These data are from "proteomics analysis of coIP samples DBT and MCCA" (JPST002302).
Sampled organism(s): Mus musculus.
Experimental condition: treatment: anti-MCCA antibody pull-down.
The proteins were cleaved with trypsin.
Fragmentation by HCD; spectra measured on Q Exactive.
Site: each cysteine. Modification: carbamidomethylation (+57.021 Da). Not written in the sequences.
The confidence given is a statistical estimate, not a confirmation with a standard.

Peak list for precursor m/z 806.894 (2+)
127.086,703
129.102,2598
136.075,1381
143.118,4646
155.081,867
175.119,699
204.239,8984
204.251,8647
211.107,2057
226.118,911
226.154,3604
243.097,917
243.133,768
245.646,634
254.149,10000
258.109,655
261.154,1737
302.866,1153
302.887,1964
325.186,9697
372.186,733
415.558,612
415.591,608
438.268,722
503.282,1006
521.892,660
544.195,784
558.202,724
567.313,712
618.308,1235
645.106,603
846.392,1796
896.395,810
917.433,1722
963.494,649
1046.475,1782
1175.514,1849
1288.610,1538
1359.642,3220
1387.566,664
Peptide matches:
#1 [+26.0157]-VQALEEANNDLENK (0.85)
Mods: an acetaldehyde adduct on the N-terminus; Monoisotopic mass: 1611.7740 Da; Bonds covered: 9 of 13; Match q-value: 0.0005; From protein: Keratin, type I cytoskeletal 9 (KRT9, P35527); Residues: 171-184; Taxon: Homo sapiens
Fragment assignments:
b2+	254.149
b3+	325.186
a2+	226.154
y12+	1359.642
y1-H2O+	129.102
y10+	1175.514
y7+	846.392
y9+	1046.475
y2+	261.154
y8+	917.433
y11+	1288.610
y5+	618.308
y4+	503.282
int. LE	243.133
y3-H2O+	372.186
b4+	438.268
b5+	567.313